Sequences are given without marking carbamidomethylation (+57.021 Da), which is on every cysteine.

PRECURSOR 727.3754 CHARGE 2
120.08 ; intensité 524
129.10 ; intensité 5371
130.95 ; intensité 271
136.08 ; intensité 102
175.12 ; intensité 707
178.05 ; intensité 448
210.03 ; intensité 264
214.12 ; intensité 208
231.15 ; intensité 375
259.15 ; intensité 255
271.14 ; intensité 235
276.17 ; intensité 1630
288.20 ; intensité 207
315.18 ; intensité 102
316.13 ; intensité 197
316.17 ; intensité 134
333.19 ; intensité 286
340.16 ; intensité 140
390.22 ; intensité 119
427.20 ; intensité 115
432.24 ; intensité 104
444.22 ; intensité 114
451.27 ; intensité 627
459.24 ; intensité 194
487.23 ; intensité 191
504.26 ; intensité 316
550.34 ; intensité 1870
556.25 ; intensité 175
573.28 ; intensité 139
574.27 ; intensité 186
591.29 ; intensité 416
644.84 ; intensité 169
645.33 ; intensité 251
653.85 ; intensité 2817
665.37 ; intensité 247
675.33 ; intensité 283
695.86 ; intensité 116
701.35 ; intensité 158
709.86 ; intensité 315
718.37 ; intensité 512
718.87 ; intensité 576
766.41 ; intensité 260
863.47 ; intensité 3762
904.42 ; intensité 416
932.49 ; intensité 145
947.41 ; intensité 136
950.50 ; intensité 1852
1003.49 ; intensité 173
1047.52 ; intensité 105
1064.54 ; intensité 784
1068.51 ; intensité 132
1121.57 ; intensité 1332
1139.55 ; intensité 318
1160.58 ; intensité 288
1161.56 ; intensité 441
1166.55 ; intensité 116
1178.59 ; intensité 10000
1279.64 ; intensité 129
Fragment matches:
175.12 → y_1 +R
288.20 → y_2 +L
451.27 → y_3 +Y
550.34 → y_4 +V
665.37 → y_5 +D
766.41 → y_6 +T
863.47 → y_7 +P
432.24 → y_7²⁺
950.50 → y_8 +S
1064.54 → y_9 +N
1121.57 → y_10 +G
1178.59 → y_11 +G
653.85 → y_12²⁺ +K
276.17 → b_2 +FK
333.19 → b_3 +G
390.22 → b_4 +G
504.26 → b_5 +N
591.29 → b_6 +S
904.42 → b_9 +PTD
1003.49 → b_10 +V
1166.55 → b_11 +Y
1279.64 → b_12 +L
932.49 → y_8-H2O
1047.52 → y_9-NH3
1160.58 → y_11-H2O
1161.56 → y_11-NH3
644.84 → y_12-H2O²⁺
645.33 → y_12-NH3²⁺
259.15 → b_2-NH3
315.18 → b_3-H2O
316.17 → b_3-NH3
487.23 → b_5-NH3
573.28 → b_6-H2O
574.27 → b_6-NH3
718.37 → p-H2O²⁺
718.87 → p-NH3²⁺
316.13 → int. GGNS
120.08 → imm(F)
136.08 → imm(Y)
Peptide: FKGGNSPTDVYLR
Probability: 99%
Modifications: none
Chemical formula: C65H100N18O20
Calculated monoisotopic mass: 1452.7361 Da
Matched intensity: 78%
Bond coverage: 12 of 12
Species: Kuenenia stuttgartiensis
Observed mass: 1452.736 Da

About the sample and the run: organism=Candidatus Kuenenia stuttgartensis. Digestion enzyme: trypsin. Data were collected with HCD fragmentation on Orbitrap Fusion.